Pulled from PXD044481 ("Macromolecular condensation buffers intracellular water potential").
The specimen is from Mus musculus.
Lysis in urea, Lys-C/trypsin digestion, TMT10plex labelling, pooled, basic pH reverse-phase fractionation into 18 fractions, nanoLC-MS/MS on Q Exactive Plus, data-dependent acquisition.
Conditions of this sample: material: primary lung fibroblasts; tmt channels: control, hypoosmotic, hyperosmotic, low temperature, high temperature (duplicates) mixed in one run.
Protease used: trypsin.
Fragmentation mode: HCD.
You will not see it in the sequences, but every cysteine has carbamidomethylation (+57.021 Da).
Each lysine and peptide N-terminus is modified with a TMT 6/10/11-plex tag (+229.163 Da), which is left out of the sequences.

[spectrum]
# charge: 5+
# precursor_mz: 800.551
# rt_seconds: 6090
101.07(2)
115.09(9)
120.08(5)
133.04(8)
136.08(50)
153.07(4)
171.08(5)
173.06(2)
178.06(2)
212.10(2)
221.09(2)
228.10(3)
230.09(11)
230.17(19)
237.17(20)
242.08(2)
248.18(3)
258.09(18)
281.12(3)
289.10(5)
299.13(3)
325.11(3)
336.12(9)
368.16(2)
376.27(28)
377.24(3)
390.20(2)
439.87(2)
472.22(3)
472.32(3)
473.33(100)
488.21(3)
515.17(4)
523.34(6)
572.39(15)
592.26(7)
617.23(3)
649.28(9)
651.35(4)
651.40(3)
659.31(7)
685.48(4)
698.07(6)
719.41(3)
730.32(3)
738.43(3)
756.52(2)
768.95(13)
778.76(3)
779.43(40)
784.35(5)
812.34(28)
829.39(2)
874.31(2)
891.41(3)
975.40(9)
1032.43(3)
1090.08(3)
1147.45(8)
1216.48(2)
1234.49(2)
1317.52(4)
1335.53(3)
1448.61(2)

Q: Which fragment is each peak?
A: 473.33 = y2; 136.08 = imm. Y; 812.34 = b5; 376.27 = y1; 237.17 = y2++; 230.17 = intact tag; 258.09 = int. PC; 572.39 = y3; 230.09 = int. PC-CO; 336.12 = int. DGY; 975.40 = b6; 649.28 = b4; 133.04 = imm. C(cam); 1147.45 = b8; 592.26 = b3; 289.10 = int. CQ; 784.35 = a5; 1317.52 = b10-H2O; 685.48 = y4; 515.17 = int. PCPC; 651.35 = y11++; 299.13 = int. PGGS; 1335.53 = b10; 1032.43 = b7; 212.10 = int. PGG; 101.07 = imm. Q; 1216.48 = b9-H2O; 221.09 = int. GY; 1448.61 = b11; 390.20 = b1; 1234.49 = b9; 173.06 = int. DG; 756.52 = y5

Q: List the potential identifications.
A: CSDGYYGDSTLGTSSDCQPCPCPGGSSCAIVPK (confident, 99%)

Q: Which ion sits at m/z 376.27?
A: The peak at m/z 376.27 is y1: the last residue (K), charge 1+.

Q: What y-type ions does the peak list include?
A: y1, y2, y3, y4, y5 and y11.